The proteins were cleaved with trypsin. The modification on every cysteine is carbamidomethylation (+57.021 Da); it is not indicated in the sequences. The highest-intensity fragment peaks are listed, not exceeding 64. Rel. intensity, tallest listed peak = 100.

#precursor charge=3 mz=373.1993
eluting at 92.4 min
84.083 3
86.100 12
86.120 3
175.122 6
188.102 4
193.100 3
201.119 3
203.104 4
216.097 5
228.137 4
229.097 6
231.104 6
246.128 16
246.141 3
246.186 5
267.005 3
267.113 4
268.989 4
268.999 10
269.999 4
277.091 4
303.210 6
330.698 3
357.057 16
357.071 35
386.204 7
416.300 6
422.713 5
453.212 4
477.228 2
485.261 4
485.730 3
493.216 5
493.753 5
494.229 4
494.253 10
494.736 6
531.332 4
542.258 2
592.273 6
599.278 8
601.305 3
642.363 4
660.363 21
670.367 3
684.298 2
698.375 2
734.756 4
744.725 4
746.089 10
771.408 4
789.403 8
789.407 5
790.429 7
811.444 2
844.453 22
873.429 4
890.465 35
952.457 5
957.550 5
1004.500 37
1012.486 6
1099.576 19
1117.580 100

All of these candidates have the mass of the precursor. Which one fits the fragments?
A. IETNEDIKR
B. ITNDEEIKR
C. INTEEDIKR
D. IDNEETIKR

C, peptide INTEEDIKR. Matches among the b and y ions: 6 for A, 5 for B, 9 for C and 4 for D.

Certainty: very high
What each peak is:
* 175.12 = y1
* 303.21 = y2
* 416.30 = y3
* 531.33 = y4
* 660.36 = y5
* 789.41 = y6
* 890.47 = y7
* 1004.50 = y8
* 228.14 = b2
* 642.36 = y5-H2O
* 771.41 = y6-H2O
* 386.20 = y6-H2O^2+
* 873.43 = y7-NH3
* 493.75 = y8-H2O^2+
* 494.25 = y8-NH3^2+
* 684.30 = b6-H2O
* 86.10 = imm L/I